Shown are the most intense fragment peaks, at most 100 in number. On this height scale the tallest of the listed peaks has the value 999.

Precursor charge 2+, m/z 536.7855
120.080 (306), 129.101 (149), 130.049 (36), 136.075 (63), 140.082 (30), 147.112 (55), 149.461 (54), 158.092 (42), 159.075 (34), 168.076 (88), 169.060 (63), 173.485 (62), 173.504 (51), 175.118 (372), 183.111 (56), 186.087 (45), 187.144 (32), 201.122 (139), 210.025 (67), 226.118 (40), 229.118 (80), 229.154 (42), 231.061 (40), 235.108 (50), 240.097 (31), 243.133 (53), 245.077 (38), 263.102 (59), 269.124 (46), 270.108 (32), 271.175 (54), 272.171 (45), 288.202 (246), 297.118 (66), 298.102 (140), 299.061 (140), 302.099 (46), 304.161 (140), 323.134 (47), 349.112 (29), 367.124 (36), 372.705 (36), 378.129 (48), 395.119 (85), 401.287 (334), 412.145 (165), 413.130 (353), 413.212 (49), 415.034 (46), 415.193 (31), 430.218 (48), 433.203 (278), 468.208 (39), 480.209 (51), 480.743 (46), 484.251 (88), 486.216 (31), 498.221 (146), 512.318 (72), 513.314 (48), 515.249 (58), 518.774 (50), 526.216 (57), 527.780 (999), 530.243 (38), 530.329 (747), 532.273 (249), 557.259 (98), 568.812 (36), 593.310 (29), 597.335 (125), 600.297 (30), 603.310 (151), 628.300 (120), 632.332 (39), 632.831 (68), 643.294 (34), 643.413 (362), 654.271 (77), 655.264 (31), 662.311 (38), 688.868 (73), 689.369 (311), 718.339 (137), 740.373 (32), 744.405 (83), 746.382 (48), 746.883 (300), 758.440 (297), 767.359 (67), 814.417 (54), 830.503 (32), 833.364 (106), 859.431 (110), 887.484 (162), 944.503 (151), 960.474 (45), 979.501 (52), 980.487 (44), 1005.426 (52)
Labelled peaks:
m/z 175.118: y1
m/z 288.202: y2
m/z 401.287: y3
m/z 530.329: y4
m/z 643.413: y5
m/z 758.440: y6
m/z 887.484: y7
m/z 944.503: y8
m/z 186.087: b2
m/z 271.175: y2-17
m/z 512.318: y4-18
m/z 168.076: b2-18
m/z 169.060: b2-17
m/z 297.118: b3-18
m/z 298.102: b3-17
m/z 412.145: b4-18
m/z 413.130: b4-17
m/z 526.216: b5-17
m/z 654.271: b6-18
m/z 767.359: b7-18
m/z 158.092: a2
m/z 527.780: precursor-18^2
m/z 201.122: DI-28 internal
m/z 229.118: DI internal
m/z 243.133: IE internal
m/z 245.077: ED internal
m/z 302.099: GED internal
Likeliest peptide: QGEDIEIIR, probability 0.99
PTMs: none
Error: +0.4 ppm
Bonds covered: 8 of 8
From protein: FYN-binding protein 1 (Fyb1, O35601)
Measured neutral mass: 1071.556 Da
Residues the ladder does not order: none

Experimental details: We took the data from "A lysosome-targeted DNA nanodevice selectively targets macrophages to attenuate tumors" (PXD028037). Organism: Mus musculus. Protease used: trypsin. Measured on Orbitrap Fusion Lumos (HCD).